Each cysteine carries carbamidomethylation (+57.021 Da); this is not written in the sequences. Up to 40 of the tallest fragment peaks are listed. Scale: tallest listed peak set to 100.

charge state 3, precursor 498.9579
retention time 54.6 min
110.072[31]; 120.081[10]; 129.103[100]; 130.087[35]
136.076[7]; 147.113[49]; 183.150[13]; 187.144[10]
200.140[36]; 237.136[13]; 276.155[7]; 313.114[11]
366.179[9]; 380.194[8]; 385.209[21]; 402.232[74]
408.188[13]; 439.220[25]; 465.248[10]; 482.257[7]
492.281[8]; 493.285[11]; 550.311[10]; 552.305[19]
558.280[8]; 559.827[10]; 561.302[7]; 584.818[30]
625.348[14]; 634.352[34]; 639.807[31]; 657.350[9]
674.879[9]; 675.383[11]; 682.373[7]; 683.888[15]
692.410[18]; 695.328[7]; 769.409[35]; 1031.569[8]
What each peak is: y1 +K (147.113), y7^2 (402.232), y9 +LD (1031.569), y10^2 +H (584.818), y11^2 +V (634.352), y12^2 +V (683.888), b6 (692.410), b10^2 (559.827), b11^2 +M (625.348), b12^2 +V (674.879), y1-H2O (129.103), y1-NH3 (130.087), b6-NH3 (675.383), precursor-NH3^3 (493.285), int. VH (237.136), int. HLD (366.179), int. VHLD (465.248), H immonium (110.072)
Best hit: KVVHLDVRGNMVK
Assignment confidence: very strong, 99%
Modifications: none
Precursor mass error: +1.2 ppm
Intensity explained: 61%
Backbone bonds with an ion: 8 of 12
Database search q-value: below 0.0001
Protein match: Apoptosis-inducing factor 1, mitochondrial (Aifm1, Q9Z0X1)
Organism: Mus musculus
Residues the ladder does not order: L5-D6, V7-N10

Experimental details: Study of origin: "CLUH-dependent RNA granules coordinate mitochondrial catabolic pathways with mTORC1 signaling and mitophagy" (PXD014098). Organism: Mus musculus. Sample details: material: primary hepatocytes; genotype: liver-specific Cluh knockout. The enzyme used for digestion was trypsin. Acquired on Q Exactive with HCD.